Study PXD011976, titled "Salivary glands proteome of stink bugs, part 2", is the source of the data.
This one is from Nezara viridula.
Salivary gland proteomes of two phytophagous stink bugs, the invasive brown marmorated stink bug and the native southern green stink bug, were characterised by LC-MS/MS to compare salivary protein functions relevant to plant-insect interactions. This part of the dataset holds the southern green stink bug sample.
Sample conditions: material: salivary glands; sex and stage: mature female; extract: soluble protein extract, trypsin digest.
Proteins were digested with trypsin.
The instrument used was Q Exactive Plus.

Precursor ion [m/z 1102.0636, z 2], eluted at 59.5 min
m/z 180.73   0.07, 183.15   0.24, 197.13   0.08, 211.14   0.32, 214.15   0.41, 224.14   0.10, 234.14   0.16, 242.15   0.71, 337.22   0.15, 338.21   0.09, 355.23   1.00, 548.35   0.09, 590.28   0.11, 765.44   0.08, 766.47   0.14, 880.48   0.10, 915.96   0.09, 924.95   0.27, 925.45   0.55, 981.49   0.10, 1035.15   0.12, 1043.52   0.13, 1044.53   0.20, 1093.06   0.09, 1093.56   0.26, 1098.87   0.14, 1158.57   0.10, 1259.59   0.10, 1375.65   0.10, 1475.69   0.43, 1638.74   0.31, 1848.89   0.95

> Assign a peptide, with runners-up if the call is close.
QLLPLYTDTDYDFASLISK (firm, 99%)

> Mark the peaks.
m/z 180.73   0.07 ?, 183.15   0.24 LP-CO internal, 197.13   0.08 ?, 211.14   0.32 LP internal, 214.15   0.41 a2+, 224.14   0.10 b2-H2O+, 234.14   0.16 y2+, 242.15   0.71 b2+, 337.22   0.15 b3-H2O+, 338.21   0.09 b3-NH3+, 355.23   1.00 b3+, 548.35   0.09 b5-NH3+, 590.28   0.11 ?, 765.44   0.08 y7+, 766.47   0.14 ?, 880.48   0.10 y8+, 915.96   0.09 ?, 924.95   0.27 y16++, 925.45   0.55 y16++ 13C, 981.49   0.10 y17++, 1035.15   0.12 ?, 1043.52   0.13 ?, 1044.53   0.20 ?, 1093.06   0.09 precursor-H2O++, 1093.56   0.26 precursor-NH3++, 1098.87   0.14 ?, 1158.57   0.10 y10+, 1259.59   0.10 ?, 1375.65   0.10 ?, 1475.69   0.43 y13+, 1638.74   0.31 y14+, 1848.89   0.95 y16+

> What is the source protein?
Uncharacterized protein (NEZAVI_LOCUS1322, A0A9P0H0A7), residues 110 to 128.

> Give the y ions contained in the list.
y2, y7, y8, y10, y13, y14, y16 and y17.

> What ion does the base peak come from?
Ion b3+ is the peak at m/z 355.23: the first 3 residues (QLL), charge 1+.